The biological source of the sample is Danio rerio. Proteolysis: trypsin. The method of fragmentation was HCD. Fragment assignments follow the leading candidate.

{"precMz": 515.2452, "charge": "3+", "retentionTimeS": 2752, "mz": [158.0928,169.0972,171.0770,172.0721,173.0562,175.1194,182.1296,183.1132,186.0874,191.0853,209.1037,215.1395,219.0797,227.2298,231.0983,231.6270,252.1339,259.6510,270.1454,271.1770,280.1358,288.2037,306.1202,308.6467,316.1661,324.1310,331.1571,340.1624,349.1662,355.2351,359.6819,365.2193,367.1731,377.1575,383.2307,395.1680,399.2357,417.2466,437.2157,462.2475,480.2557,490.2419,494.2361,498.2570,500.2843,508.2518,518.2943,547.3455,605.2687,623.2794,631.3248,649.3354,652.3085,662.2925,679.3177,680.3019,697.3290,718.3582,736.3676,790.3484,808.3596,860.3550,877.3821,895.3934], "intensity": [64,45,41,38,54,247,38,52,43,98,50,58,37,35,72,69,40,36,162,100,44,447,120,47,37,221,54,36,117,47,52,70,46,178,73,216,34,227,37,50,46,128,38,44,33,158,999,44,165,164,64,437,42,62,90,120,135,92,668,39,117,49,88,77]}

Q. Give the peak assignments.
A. 175.12 -> y1; 288.20 -> y2; 417.25 -> y3; 518.29 -> y4; 259.65 -> y4 2+; 649.34 -> y5; 736.37 -> y6; 324.13 -> b3; 395.17 -> b4; 508.25 -> b5; 623.28 -> b6; 680.30 -> b7; 808.36 -> b8; 895.39 -> b9; 158.09 -> y1-NH3; 271.18 -> y2-NH3; 399.24 -> y3-H2O; 500.28 -> y4-H2O; 631.32 -> y5-H2O; 316.17 -> y5-H2O 2+; 718.36 -> y6-H2O; 359.68 -> y6-H2O 2+; 306.12 -> b3-H2O; 377.16 -> b4-H2O; 490.24 -> b5-H2O; 605.27 -> b6-H2O; 662.29 -> b7-H2O; 790.35 -> b8-H2O; 877.38 -> b9-H2O; 367.17 -> a4; 480.26 -> a5; 652.31 -> a7; 173.06 -> int(DG); 186.09 -> int(GQ); 191.09 -> int(SM-CO); 209.10 -> int(HA); 219.08 -> int(SM); 231.10 -> int(TE); 437.22 -> int(HALD)

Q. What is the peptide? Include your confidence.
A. {"EGHALDGQSMTELR": "almost certain"}

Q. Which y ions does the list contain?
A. y1, y2, y3, y4, y5 and y6.

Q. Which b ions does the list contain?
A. b3, b4, b5, b6, b7, b8 and b9.